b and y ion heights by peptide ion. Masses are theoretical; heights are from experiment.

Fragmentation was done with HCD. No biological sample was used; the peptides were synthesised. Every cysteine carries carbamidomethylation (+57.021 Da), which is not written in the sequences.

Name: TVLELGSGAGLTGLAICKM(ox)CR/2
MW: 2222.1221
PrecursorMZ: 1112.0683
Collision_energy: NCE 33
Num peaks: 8
175.119 70 y1+
201.123 61 b2+
314.207 100 b3+
443.250 34 b4+
700.388 35 b7+
828.446 43 b9+
885.468 44 b10+
998.552 36 b11+

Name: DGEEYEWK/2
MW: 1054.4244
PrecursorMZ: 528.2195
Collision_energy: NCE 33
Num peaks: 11
147.113 46 y1+
173.056 43 b2+
302.098 23 b3+
313.153 5 y4++
333.192 100 y2+
431.141 6 b4+
462.235 18 y3+
625.298 55 y4+
754.341 65 y5+
883.383 13 y6+
940.405 5 y7+

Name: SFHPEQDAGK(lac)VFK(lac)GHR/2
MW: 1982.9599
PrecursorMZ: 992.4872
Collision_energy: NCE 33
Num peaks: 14
175.119 37 y1+
369.199 13 y3+
372.167 89 b3+
716.384 12 y5+
806.908 27 y13++
815.452 14 y6+
875.437 14 y14++
948.971 9 y15++
1072.590 15 y8+
1143.627 42 y9+
1258.654 18 y10+
1386.712 17 y11+
1515.755 16 y12+
1612.808 100 y13+

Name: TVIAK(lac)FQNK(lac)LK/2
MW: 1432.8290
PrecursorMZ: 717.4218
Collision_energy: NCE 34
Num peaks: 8
147.113 8 y1+
201.123 8 b2+
260.197 2 y2+
314.207 21 b3+
351.711 3 y5++
460.313 2 y3+
1120.636 100 y8+
1233.720 9 y9+

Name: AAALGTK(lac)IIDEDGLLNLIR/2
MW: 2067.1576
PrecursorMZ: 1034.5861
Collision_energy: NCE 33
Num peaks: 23
143.081 15 b2+
175.119 25 y1+
214.119 41 b3+
288.203 13 y2+
327.203 7 b4+
384.224 4 b5+
401.287 9 y3+
456.282 2 b9++
485.272 3 b6+
515.330 12 y4+
628.414 12 y5+
664.341 4 b13++
685.388 12 b7+
741.498 4 y6+
798.520 46 y7+
913.547 16 y8+
1042.589 35 y9+
1157.616 68 y10+
1270.700 100 y11+
1383.784 69 y12+
1583.900 25 y13+
1684.948 12 y14+
1741.969 25 y15+

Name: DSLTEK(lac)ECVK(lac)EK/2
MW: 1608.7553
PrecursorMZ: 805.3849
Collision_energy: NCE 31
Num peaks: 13
147.113 100 y1+
203.066 61 b2+
316.150 79 b3+
417.198 48 b4+
438.203 10 b7++
546.241 34 b5+
567.753 17 b9++
575.340 35 y4+
667.811 35 b10++
732.332 15 b11++
746.357 27 b6+
747.871 12 y11++
1064.529 6 y7+

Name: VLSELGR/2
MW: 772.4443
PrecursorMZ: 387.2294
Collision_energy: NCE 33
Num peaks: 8
175.119 24 y1+
213.160 9 b2+
232.140 5 y2+
300.192 1 b3+
345.224 23 y3+
474.267 9 y4+
561.299 100 y5+
674.383 24 y6+

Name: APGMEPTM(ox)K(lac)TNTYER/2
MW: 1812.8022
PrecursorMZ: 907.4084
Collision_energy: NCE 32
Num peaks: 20
169.097 30 b2+
175.119 56 y1+
226.119 49 b3+
304.162 12 y2+
357.159 39 b4+
467.225 8 y3+
486.202 58 b5+
565.761 14 y8++
568.273 21 y4+
616.285 12 y9++
664.811 37 y10++
682.315 23 y5+
783.363 34 y6+
823.363 6 y13++
831.338 4 b8+
871.890 28 y14++
983.479 13 y7+
1231.562 14 y9+
1328.615 100 y10+
1457.658 6 y11+

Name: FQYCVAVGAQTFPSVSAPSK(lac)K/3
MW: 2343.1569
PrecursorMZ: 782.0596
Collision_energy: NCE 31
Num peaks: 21
147.113 29 y1+
276.134 36 b2+
345.195 1 y6++
347.229 7 y2+
434.261 3 y3+
439.198 2 b3+
486.772 9 y9++
531.314 40 y4+
602.351 12 y5+
610.830 1 y11++
689.383 15 y6+
698.297 1 b5+
738.888 1 y14++
769.334 1 b6+
788.451 9 y7+
873.475 1 y17++
875.483 14 y8+
925.424 8 b8+
972.536 100 y9+
1119.604 5 y10+
1220.652 5 y11+

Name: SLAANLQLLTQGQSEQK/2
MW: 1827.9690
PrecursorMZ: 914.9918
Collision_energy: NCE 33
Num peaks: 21
147.113 27 y1+
201.123 61 b2+
272.160 68 b3+
275.171 21 y2+
343.198 18 b4+
404.214 8 y3+
457.241 10 b5+
491.246 46 y4+
570.325 18 b6+
619.305 8 y5+
676.326 75 y6+
698.383 23 b7+
804.385 27 y7+
811.467 11 b8+
905.432 100 y8+
1018.516 81 y9+
1131.600 64 y10+
1259.659 38 y11+
1372.743 17 y12+
1486.786 11 y13+
1557.823 7 y14+

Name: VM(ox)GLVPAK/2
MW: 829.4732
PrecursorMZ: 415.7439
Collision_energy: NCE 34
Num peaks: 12
147.113 31 y1+
218.150 11 y2+
247.111 9 b2+
304.133 6 b3+
315.203 100 y3+
366.210 2 y7++
414.271 12 y4+
417.217 9 b4+
516.285 2 b5+
527.355 2 y5+
584.377 18 y6+
731.412 9 y7+